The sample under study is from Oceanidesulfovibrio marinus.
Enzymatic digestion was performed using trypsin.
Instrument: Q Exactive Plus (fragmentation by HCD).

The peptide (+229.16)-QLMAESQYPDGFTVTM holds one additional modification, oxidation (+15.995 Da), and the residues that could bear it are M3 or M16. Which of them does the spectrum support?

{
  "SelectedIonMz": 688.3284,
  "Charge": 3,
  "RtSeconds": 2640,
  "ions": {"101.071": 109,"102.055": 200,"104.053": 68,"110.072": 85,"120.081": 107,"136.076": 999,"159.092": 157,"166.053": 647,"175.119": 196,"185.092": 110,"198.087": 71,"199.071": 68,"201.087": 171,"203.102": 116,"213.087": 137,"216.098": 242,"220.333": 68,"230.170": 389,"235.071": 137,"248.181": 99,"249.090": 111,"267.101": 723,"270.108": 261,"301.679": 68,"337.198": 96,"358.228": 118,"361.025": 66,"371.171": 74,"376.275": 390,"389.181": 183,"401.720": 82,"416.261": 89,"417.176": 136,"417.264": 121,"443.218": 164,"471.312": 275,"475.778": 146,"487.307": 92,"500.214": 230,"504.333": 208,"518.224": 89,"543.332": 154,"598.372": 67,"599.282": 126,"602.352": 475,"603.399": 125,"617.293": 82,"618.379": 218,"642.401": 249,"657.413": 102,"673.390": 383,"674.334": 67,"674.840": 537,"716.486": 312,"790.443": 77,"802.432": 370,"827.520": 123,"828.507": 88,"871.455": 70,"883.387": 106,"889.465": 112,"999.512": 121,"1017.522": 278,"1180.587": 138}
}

The site is M16, that is, (+229.16)-QLMAESQYPDGFTVTM(+15.99). Fits M16, not M3: y1 at 166.053, y2 at 267.101 and b3 at 602.352.

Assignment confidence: 0.99
Fragment ions: 101.071 immonium Q | 102.055 immonium E | 104.053 immonium M | 120.081 immonium F | 136.076 immonium Y | 166.053 y1 | 185.092 int(PD-28) | 198.087 int(SQ-18) | 201.087 int(AE) | 203.102 y2-64 | 213.087 int(PD) | 216.098 int(SQ) | 230.170 cleaved tag | 249.090 y2-18 | 267.101 y2 | 270.108 int(PDG) | 358.228 b1 | 389.181 int(QYP) | 417.176 int(PDGF) | 471.312 b2 | 518.224 int(PDGFT) | 602.352 b3 | 617.293 int(PDGFTV) | 673.390 b4 | 802.432 b5 | 871.455 b6-18 | 883.387 y8 | 889.465 b6 | 999.512 b7-18 | 1017.522 b7 | 1180.587 b8